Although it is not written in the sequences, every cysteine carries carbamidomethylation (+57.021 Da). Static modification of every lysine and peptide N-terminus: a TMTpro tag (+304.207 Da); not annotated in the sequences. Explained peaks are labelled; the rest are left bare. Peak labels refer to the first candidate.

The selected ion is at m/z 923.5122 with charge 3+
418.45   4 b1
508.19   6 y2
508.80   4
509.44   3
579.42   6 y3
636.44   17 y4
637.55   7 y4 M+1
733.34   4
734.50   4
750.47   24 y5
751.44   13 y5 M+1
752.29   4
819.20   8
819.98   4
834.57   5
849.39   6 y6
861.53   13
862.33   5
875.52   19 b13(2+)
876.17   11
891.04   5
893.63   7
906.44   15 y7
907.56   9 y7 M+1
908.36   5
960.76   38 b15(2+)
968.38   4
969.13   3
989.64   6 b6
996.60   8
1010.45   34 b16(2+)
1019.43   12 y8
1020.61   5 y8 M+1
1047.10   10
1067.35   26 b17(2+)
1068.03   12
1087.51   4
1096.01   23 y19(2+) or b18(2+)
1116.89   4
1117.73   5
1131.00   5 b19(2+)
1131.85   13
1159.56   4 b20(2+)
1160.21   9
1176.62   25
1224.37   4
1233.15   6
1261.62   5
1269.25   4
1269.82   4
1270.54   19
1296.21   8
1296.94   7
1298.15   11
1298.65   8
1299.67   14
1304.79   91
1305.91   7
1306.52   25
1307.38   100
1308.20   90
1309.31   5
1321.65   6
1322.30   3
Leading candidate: LCVGVRPGECFGLLGVNGAGK, very high, 99%
Modifications: only the fixed ones
Chemical formula: C109[13C]14H204N30[15N]4O33S2
Calculated mass: 2767.5123 Da
Precursor mass error: +0.9 ppm
Explained intensity: 32%
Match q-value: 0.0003
Organism: Mus musculus
Measured neutral mass: 2767.515 Da

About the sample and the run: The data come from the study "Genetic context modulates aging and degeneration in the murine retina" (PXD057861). The specimen is from Mus musculus. Conditions of this sample: material: retina; mixed conditions: nine mouse strains at 4, 12 and 18 months, both sexes, plus pooled carrier channel. The peptides result from digestion with trypsin. MS instrument: Orbitrap Eclipse | fragmentation: CID. Low-resolution MS/MS; allow 0.5 m/z on fragment masses.